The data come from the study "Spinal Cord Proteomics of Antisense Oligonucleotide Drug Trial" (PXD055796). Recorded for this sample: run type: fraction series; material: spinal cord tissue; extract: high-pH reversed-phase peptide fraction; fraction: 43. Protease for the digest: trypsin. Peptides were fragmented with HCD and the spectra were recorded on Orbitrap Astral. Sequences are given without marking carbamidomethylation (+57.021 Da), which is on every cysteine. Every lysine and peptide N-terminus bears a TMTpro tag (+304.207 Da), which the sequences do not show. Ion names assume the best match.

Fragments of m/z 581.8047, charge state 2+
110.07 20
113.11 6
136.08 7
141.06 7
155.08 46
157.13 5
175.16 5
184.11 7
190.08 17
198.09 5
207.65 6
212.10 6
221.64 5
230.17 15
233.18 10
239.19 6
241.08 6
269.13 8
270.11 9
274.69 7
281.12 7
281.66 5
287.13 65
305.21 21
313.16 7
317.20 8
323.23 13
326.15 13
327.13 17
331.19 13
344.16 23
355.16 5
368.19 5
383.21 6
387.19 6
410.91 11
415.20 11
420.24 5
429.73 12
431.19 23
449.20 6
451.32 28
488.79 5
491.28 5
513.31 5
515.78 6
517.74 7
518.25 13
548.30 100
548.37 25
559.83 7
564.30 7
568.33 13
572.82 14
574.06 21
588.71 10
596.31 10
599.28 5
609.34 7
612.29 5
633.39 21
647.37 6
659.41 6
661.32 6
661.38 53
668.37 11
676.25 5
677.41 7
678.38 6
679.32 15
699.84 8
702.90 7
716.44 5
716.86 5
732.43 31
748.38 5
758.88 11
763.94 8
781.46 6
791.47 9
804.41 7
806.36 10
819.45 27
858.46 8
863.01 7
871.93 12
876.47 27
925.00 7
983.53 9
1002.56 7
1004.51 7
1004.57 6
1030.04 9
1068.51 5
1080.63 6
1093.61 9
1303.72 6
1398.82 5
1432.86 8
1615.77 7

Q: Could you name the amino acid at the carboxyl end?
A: Asparagine (N)

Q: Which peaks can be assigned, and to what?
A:
| m/z | ion |
|---|---|
| 190.08 | y2 |
| 212.10 | GPG internal |
| 269.13 | y3-H2O |
| 270.11 | y3-NH3 |
| 287.13 | y3 |
| 305.21 | cleaved tag |
| 326.15 | y4-H2O |
| 327.13 | y4-NH3 |
| 344.16 | y4 |
| 420.24 | b1 |
| 431.19 | y5 |
| 491.28 | b2 |
| 548.30 | b3 |
| 633.39 | a4 |
| 661.38 | b4 |
| 732.43 | b5 |
| 819.45 | b6 |
| 858.46 | b7-H2O |
| 876.47 | b7 |

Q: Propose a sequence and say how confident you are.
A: DAGIASGPGN [secure]

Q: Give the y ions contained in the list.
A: y2, y3, y4 and y5.

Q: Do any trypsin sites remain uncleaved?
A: Missed sites: 0.

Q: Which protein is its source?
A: Vesicle-associated membrane protein 5 (VAMP5, O95183), residues 107 to 116.